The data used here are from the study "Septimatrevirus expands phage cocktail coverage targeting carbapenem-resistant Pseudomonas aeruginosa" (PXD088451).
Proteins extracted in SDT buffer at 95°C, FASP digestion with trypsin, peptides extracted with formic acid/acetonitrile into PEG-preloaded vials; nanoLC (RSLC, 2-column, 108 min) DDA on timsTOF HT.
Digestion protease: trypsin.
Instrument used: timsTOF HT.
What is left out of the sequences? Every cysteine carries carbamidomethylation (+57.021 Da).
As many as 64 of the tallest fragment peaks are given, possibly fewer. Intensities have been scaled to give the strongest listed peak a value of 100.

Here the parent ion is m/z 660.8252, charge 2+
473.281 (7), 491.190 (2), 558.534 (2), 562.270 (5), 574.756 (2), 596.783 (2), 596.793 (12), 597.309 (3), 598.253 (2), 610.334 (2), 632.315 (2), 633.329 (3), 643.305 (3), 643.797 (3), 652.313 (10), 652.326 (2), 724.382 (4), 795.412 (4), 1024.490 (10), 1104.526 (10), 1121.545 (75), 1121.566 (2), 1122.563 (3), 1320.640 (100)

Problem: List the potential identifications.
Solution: GAAPNDANHGQLR
How sure: very strong, 99%

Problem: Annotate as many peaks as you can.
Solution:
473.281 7 y4
491.190 2 unknown
558.534 2 unknown
562.270 5 unknown
574.756 2 unknown
596.783 2 unknown
596.793 12 y11^2
597.309 3 unknown
598.253 2 unknown
610.334 2 y5
632.315 2 y12^2
633.329 3 unknown
643.305 3 unknown
643.797 3 unknown
652.313 10 precursor-NH3^2
652.326 2 unknown
724.382 4 y6
795.412 4 y7
1024.490 10 y9
1104.526 10 y10-NH3
1121.545 75 y10
1121.566 2 unknown
1122.563 3 unknown
1320.640 100 precursor

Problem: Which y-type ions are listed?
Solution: y4, y5, y6, y7, y9, y10, y11 and y12.